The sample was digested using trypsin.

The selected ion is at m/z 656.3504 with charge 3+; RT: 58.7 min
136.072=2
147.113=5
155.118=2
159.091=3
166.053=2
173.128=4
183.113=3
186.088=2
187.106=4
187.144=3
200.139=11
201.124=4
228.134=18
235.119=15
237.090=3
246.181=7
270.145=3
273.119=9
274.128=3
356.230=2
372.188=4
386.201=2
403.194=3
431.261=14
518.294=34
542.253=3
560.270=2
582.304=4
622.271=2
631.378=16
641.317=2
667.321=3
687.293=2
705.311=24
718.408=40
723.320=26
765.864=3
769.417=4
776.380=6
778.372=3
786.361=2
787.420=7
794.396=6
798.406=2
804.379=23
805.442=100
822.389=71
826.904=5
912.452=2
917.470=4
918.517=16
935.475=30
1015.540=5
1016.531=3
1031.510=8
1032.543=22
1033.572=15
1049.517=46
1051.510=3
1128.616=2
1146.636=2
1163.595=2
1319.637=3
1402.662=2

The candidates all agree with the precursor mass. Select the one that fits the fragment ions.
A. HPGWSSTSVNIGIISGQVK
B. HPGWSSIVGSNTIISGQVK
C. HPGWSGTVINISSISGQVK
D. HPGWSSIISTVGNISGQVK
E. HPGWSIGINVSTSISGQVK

C - HPGWSGTVINISSISGQVK.

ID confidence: 0.99
Matched peaks:
y1: 147.113
immonium W: 159.091
int TV-CO: 173.128
int TV-H2O: 183.113
int GQ: 186.088
int IN-CO: 200.139
int TV: 201.124
int IN: 228.134
b2: 235.119
y2: 246.181
int SGQ: 273.119
b3-H2O: 274.128
y3-H2O: 356.230
int SGQV: 372.188
int ISGQ: 386.201
y4: 431.261
y5: 518.294
b6: 622.271
y6: 631.378
b7-H2O: 705.311
y7: 718.408
b7: 723.320
a8: 794.396
b8-H2O: 804.379
y8: 805.442
b8: 822.389
b9-H2O: 917.470
y9: 918.517
b9: 935.475
y10-NH3: 1015.540
b10-H2O: 1031.510
b10: 1049.517
y11-NH3: 1128.616
b13-NH3: 1319.637